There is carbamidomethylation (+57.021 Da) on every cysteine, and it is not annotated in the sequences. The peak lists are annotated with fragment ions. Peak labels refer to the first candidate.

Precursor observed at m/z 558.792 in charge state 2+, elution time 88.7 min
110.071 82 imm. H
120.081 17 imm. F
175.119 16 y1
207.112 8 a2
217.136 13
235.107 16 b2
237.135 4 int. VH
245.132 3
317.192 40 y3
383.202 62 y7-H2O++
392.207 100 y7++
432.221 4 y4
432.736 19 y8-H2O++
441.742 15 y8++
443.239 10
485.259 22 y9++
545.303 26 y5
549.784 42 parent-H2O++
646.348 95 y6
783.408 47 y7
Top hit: FSVHTLDAAR
How sure: confident
Modifications: none
Formula: C49H77N15O15
Theoretical neutral mass: 1115.5724 Da
Explained intensity: 96%
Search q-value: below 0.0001
Protein match: Aldolase/synthase (PP_1791, Q88LY5)
Residues: 321-330
Neutral mass: 1115.569 Da

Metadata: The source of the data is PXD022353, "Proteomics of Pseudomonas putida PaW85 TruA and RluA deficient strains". In terms of species, the sample is from Pseudomonas putida KT2440. Conditions of this sample: strain: PaW85 (KT2440 isogenic); material: whole cells; genotype: wild type; medium: M9 glucose + casamino acids; time: mid-log phase. Protease: trypsin. Source instrument: LTQ Orbitrap XL.